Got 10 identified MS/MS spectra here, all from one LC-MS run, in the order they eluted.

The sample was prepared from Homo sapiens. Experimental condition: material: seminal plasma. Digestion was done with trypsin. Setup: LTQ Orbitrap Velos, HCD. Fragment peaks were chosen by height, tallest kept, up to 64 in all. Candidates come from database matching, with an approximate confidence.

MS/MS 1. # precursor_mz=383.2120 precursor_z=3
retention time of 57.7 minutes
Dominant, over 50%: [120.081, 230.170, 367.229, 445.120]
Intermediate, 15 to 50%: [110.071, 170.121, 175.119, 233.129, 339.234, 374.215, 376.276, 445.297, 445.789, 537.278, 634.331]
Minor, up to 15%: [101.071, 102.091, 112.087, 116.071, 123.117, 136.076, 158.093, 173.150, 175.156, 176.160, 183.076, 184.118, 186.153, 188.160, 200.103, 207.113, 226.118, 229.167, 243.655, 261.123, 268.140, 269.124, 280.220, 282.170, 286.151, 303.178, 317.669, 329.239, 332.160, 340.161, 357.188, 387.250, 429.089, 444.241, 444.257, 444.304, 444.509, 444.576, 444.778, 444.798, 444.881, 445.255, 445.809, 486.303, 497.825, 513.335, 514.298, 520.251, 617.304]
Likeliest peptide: [TMT6plex]-HFPYAQR [confident, 99%]
Calculated mass: 1146.6137 Da | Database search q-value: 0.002 | Protein match: Nucleotide exchange factor SIL1 (SIL1, Q9H173) | Location: 299-305
Peaks accounted for: 175.119 y_1; 303.178 y_2; 374.215 y_3; 537.278 y_4; 634.331 y_5; 317.669 y_5^2; 367.229 b_1; 184.118 b_1^2; 514.298 b_2; 158.093 y_1-NH3; 286.151 y_2-NH3; 357.188 y_3-NH3; 520.251 y_4-NH3; 617.304 y_5-NH3; 339.234 a_1; 486.303 a_2; 200.103 internal AQ; 233.129 internal PY-CO; 261.123 internal PY; 332.160 internal PYA; 101.071 imm(Q); 110.071 imm(H); 112.087 imm(R-NH3); 120.081 imm(F); 136.076 imm(Y); 230.170 intact tag

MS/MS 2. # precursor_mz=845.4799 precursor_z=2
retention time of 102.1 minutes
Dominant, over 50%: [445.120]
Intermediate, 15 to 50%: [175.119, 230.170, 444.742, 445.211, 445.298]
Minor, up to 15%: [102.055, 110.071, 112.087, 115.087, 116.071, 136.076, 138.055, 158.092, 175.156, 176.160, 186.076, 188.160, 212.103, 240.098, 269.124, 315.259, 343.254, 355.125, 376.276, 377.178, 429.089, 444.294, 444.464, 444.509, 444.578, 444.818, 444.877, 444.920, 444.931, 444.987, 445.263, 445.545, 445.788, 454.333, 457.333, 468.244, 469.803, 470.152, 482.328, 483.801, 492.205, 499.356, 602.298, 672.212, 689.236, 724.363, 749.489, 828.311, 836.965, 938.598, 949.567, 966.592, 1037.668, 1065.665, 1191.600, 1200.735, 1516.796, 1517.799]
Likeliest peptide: [TMT6plex]-LRPVAAEVYGTER [probable, 90%]
Calculated mass: 1688.9413 Da | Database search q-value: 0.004 | Protein match: Lactotransferrin (LTF, P02788) | Location: 93-105
Peaks accounted for: 175.119 y_1; 724.363 y_6; 1191.600 y_11; 343.254 b_1; 499.356 b_2; 966.592 b_7; 483.801 b_7^2; 1065.665 b_8; 158.092 y_1-NH3; 482.328 b_2-NH3; 749.489 b_5-NH3; 949.567 b_7-NH3; 315.259 a_1; 938.598 a_7; 1037.668 a_8; 836.965 precursor-NH3^2; 468.244 internal PVAAE; 102.055 imm(E); 112.087 imm(R-NH3); 136.076 imm(Y); 230.170 intact tag

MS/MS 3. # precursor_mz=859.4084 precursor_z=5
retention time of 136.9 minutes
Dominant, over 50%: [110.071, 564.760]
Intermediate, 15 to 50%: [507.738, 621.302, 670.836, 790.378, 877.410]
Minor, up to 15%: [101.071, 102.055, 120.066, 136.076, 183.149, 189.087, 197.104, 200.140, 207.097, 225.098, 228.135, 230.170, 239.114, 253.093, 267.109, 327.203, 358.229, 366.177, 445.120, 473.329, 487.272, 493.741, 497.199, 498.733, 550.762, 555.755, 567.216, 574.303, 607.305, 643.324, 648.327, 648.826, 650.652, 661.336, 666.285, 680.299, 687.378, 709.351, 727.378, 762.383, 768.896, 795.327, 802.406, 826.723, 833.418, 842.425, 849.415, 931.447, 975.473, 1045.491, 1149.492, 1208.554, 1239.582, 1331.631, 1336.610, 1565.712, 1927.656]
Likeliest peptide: [TMT6plex]-QESSESHNIVITEHEVAQDDHLTQQYNEDRNPIST [confident, 99%]
Calculated mass: 4292.0057 Da | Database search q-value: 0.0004 | Protein match: Semenogelin-2 (SEMG2, Q02383) | Location: 548-582
Peaks accounted for: 120.066 y_1; 207.097 y_2; 687.378 y_6; 802.406 y_7; 931.447 y_8; 1045.491 y_9; 1208.554 y_10; 1336.610 y_11; 1565.712 y_13; 358.229 b_1; 487.272 b_2; 574.303 b_3; 661.336 b_4; 790.378 b_5; 877.410 b_6; 507.738 b_7^2; 564.760 b_8^2; 621.302 b_9^2; 670.836 b_10^2; 727.378 b_11^2; 842.425 b_13^2; 975.473 b_15^2; 650.652 b_15^3; 1239.582 b_20^2; 826.723 b_20^3; 102.055 y_1-H2O; 189.087 y_2-H2O; 643.324 b_4-H2O; 498.733 b_7-H2O^2; 555.755 b_8-H2O^2; 768.896 b_12-H2O^2; 833.418 b_13-H2O^2; 762.383 a_5; 849.415 a_6; 197.104 internal SH-CO; 200.140 internal NI-CO; 225.098 internal SH; 228.135 internal NI; 239.114 internal EH-CO; 253.093 internal DH; 267.109 internal EH; 327.203 internal NIV; 366.177 internal HEV; 497.199 internal TEHE; 101.071 imm(Q); 110.071 imm(H); 136.076 imm(Y); 230.170 intact tag

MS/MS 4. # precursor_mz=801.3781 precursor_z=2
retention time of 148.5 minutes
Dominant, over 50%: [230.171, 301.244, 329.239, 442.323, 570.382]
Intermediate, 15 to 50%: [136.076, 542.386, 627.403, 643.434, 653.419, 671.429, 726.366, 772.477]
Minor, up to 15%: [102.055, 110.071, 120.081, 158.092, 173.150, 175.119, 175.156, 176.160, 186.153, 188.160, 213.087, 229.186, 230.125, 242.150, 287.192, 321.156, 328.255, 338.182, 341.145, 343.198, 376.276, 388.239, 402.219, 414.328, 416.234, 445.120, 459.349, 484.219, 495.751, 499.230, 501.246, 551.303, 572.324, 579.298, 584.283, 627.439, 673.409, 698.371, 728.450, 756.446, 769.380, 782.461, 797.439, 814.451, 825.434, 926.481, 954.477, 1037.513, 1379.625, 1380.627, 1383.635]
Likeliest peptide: [TMT6plex]-GEYFVEM[Oxidation]YYR [probable, 90%]
Calculated mass: 1600.7435 Da | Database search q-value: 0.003 | Protein match: Prostatic acid phosphatase (ACP3, P15309) | Location: 323-332
Peaks accounted for: 175.119 y_1; 338.182 y_2; 501.246 y_3; 287.192 b_1; 416.234 b_2; 579.298 b_3; 726.366 b_4; 825.434 b_5; 954.477 b_6; 158.092 y_1-NH3; 321.156 y_2-NH3; 484.219 y_3-NH3; 584.283 y_4-CH4SO; 1037.513 b_7-CH4SO; 388.239 a_2; 551.303 a_3; 698.371 a_4; 797.439 a_5; 926.481 a_6; 769.380 precursor-CH4SO^2; 102.055 imm(E); 120.081 imm(F); 136.076 imm(Y); 230.171 intact tag

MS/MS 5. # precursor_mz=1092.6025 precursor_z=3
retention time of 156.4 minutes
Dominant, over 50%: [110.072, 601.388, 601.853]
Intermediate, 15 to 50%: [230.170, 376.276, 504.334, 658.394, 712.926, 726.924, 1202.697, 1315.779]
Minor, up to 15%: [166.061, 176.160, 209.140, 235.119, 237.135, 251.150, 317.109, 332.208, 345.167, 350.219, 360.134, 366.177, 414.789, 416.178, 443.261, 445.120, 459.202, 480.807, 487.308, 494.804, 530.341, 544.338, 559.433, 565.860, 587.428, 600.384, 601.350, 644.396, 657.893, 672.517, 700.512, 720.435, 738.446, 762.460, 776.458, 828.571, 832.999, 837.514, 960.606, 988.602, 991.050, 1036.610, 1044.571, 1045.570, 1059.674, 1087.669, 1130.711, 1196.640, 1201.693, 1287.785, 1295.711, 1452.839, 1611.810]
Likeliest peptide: [TMT6plex]-K[TMT6plex]LQC[Carbamidomethyl]VDLHVISNDVC[Carbamidomethyl]AQVHPQK[TMT6plex] [confident, 99%]
Calculated mass: 3274.7887 Da | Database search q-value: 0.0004 | Protein match: Prostate-specific antigen (KLK3, P07288) | Location: 170-191
Peaks accounted for: 376.276 y_1; 504.334 y_2; 601.388 y_3; 738.446 y_4; 837.514 y_5; 1036.610 y_7; 1196.640 y_8; 1295.711 y_9; 1611.810 y_12; 587.428 b_1; 700.512 b_2; 828.571 b_3; 414.789 b_3^2; 988.602 b_4; 494.804 b_4^2; 1087.669 b_5; 544.338 b_5^2; 1202.697 b_6; 601.853 b_6^2; 1315.779 b_7; 658.394 b_7^2; 1452.839 b_8; 726.924 b_8^2; 776.458 b_9^2; 832.999 b_10^2; 991.050 b_13^2; 487.308 y_2-NH3; 720.435 y_4-H2O; 559.433 a_1; 672.517 a_2; 960.606 a_4; 1059.674 a_5; 1287.785 a_7; 209.140 internal HV-CO; 235.119 internal HP; 237.135 internal HV; 251.150 internal LH; 317.109 internal SND; 350.219 internal LHV; 360.134 internal C[Carbamidomethyl]AQ; 366.177 internal DLH; 416.178 internal SNDV; 459.202 internal VC[Carbamidomethyl]AQ; 110.072 imm(H); 230.170 intact tag

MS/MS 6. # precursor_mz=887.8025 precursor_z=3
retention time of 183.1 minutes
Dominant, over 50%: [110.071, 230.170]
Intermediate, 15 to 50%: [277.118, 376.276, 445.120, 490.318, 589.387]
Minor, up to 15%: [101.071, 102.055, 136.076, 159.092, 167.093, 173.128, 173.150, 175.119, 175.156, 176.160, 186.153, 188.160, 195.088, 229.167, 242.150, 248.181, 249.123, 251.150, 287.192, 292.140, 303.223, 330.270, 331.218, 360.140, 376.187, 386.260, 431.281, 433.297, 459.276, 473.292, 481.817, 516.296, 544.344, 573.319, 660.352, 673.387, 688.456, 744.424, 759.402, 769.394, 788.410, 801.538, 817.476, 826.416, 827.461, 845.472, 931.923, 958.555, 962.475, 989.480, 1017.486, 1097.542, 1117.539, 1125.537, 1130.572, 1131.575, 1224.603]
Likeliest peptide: [TMT6plex]-MVNGQEELHVISMETTSIGK[TMT6plex] [probable, 90%]
Calculated mass: 2660.3919 Da | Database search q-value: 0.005 | Protein match: Protein-glutamine gamma-glutamyltransferase 4 (TGM4, P49221) | Location: 400-419
Peaks accounted for: 376.276 y_1; 433.297 y_2; 759.402 b_5; 1017.486 b_7; 1130.572 b_8; 101.071 imm(Q); 102.055 imm(E); 110.071 imm(H); 230.170 intact tag; 1131.575 b_8 M+1

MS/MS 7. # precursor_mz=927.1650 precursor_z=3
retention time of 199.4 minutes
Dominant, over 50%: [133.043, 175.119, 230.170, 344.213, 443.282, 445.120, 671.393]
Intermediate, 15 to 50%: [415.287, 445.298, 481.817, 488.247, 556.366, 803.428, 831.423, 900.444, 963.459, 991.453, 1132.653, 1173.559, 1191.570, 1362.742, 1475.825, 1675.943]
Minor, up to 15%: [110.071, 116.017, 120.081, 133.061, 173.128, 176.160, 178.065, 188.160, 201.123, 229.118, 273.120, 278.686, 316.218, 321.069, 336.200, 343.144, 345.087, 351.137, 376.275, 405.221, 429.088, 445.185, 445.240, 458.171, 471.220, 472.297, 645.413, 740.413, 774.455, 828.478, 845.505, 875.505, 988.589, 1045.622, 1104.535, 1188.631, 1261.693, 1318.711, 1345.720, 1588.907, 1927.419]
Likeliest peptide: [TMT6plex]-NVLDC[Carbamidomethyl]C[Carbamidomethyl]ISLLTESSLK[TMT6plex]PTDR [confident, 99%]
Calculated mass: 2778.4661 Da | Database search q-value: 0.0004 | Protein match: Protein-glutamine gamma-glutamyltransferase 4 (TGM4, P49221) | Location: 187-206
Peaks accounted for: 175.119 y_1; 488.247 y_4; 845.505 y_5; 1045.622 y_7; 1132.653 y_8; 1261.693 y_9; 1362.742 y_10; 1475.825 y_11; 1588.907 y_12; 1675.943 y_13; 344.213 b_1; 443.282 b_2; 556.366 b_3; 671.393 b_4; 831.423 b_5; 991.453 b_6; 1104.535 b_7; 1191.570 b_8; 273.120 y_2-NH3; 471.220 y_4-NH3; 828.478 y_5-NH3; 1345.720 y_10-NH3; 1173.559 b_8-H2O; 316.218 a_1; 415.287 a_2; 803.428 a_5; 963.459 a_6; 173.128 internal IS-CO; 201.123 internal IS; 229.118 internal LD; 321.069 internal C[Carbamidomethyl]C[Carbamidomethyl]; 645.413 internal SSLK[TMT6plex]; 133.043 imm(C(cam)); 230.170 intact tag

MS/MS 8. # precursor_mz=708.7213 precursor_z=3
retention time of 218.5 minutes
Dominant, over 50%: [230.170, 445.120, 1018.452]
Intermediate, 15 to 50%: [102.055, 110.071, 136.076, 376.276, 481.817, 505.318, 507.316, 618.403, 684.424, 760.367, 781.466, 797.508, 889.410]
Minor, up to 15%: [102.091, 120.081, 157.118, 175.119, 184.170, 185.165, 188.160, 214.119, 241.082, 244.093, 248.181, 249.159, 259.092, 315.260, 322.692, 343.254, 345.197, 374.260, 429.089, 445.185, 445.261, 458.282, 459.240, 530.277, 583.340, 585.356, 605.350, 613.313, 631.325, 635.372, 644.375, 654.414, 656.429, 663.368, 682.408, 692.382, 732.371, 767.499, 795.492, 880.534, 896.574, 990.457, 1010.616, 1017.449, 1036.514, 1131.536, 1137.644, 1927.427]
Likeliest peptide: [TMT6plex]-DNATEEEILVYLEK[TMT6plex] [confident, 99%]
Calculated mass: 2123.1404 Da | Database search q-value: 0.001 | Protein match: Prosaposin (PSAP, P07602) | Location: 79-92
Peaks accounted for: 376.276 y_1; 505.318 y_2; 618.403 y_3; 781.466 y_4; 880.534 y_5; 345.197 b_1; 459.240 b_2; 530.277 b_3; 631.325 b_4; 760.367 b_5; 889.410 b_6; 1018.452 b_7; 1131.536 b_8; 613.313 b_4-H2O; 732.371 a_5; 990.457 a_7; 102.055 imm(E); 136.076 imm(Y); 230.170 intact tag

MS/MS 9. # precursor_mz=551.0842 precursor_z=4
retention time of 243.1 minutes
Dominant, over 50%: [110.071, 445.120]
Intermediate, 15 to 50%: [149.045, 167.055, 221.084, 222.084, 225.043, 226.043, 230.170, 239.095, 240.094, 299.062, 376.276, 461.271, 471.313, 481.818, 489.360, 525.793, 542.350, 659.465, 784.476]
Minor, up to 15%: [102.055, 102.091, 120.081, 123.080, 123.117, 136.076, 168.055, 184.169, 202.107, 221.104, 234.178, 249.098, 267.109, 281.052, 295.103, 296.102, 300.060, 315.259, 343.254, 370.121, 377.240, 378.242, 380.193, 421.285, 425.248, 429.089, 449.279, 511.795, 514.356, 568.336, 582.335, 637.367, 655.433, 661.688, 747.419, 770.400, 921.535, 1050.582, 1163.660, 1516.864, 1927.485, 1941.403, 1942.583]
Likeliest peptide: [TMT6plex]-LQAIEHELHELGLLK[TMT6plex] [confident, 99%]
Calculated mass: 2200.2985 Da | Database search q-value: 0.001 | Protein match: Glutaminyl-peptide cyclotransferase (QPCT, Q16769) | Location: 271-285
Peaks accounted for: 376.276 y_1; 489.360 y_2; 659.465 y_4; 343.254 b_1; 471.313 b_2; 542.350 b_3; 655.433 b_4; 784.476 b_5; 921.535 b_6; 461.271 b_6^2; 1050.582 b_7; 525.793 b_7^2; 1163.660 b_8; 582.335 b_8^2; 315.259 a_1; 514.356 a_3; 380.193 internal IEH; 102.055 imm(E); 110.071 imm(H); 230.170 intact tag

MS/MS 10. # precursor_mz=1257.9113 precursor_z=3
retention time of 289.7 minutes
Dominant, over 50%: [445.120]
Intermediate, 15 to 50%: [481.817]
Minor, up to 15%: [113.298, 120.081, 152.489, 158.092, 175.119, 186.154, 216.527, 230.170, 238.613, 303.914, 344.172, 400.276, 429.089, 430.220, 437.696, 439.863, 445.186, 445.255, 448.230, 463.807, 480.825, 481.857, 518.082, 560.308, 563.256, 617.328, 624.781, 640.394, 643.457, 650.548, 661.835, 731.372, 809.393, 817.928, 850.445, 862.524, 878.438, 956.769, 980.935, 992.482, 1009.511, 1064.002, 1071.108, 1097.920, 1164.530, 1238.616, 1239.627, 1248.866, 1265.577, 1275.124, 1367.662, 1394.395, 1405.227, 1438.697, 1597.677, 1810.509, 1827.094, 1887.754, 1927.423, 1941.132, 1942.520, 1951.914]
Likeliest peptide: [TMT6plex]-GLC[Carbamidomethyl]GNFNGDTTDDFTTSMGIAEGTASLFVDSWR [confident, 99%]
Calculated mass: 3770.7031 Da | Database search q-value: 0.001 | Protein match: Mucin-6 (MUC6, Q6W4X9) | Location: 531-563
Peaks accounted for: 175.119 y_1; 448.230 y_3; 563.256 y_4; 809.393 y_6; 1009.511 y_8; 1238.616 y_11; 1367.662 y_12; 1438.697 y_13; 400.276 b_2; 560.308 b_3; 617.328 b_4; 731.372 b_5; 878.438 b_6; 992.482 b_7; 1164.530 b_9; 1265.577 b_10; 158.092 y_1-NH3; 344.172 y_2-NH3; 430.220 y_3-H2O; 850.445 a_6; 445.186 internal LC[Carbamidomethyl]GN; 120.081 imm(F); 230.170 intact tag; 1239.627 y_11 M+1